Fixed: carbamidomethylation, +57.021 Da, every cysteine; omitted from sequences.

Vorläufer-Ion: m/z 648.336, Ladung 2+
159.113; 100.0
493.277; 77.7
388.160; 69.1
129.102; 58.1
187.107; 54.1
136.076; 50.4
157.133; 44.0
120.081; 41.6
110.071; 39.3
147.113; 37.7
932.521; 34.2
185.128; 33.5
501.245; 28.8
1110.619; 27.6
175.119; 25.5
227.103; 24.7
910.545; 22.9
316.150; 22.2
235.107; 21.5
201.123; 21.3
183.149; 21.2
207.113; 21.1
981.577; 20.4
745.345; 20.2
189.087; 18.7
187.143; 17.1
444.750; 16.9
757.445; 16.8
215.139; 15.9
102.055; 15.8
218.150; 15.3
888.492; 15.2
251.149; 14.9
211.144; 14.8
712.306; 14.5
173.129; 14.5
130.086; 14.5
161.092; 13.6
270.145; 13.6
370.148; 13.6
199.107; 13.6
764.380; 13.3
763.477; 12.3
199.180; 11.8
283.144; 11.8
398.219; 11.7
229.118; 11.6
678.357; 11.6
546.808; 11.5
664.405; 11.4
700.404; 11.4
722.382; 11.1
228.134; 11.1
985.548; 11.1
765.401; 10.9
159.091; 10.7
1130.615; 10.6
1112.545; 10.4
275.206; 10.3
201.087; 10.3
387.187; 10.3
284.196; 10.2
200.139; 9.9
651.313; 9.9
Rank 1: YAEPIETVFAR
Confidence: very likely
Lower-ranked matches: -
PTMs: none; Molecular formula: C60H90N14O18; Calculated mass: 1294.6558 Da; Matched intensity: 15%; Measured neutral mass: 1294.657 Da; Residues the ladder does not order: Y1-A2, P4-I5, E6-A10
Fragment ions: 136.076 = imm. Y, 120.081 = imm. F, 932.521 = y8, 175.119 = y1, 235.107 = b2, 207.113 = a2, 102.055 = imm. E, 722.382 = y6
Probably co-isolated: SVEAFVEFIKK/2 at m/z 648.86, with 147.113 = y1, 187.107 = b2, 275.206 = y2, 316.150 = b3, 387.187 = b4, 664.405 = y5, 910.545 = y7, 981.577 = y8, 1110.619 = y9

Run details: The sample comes from Nasonia vitripennis. Peptides were produced with trypsin as the protease. Instrument | Q Exactive HF.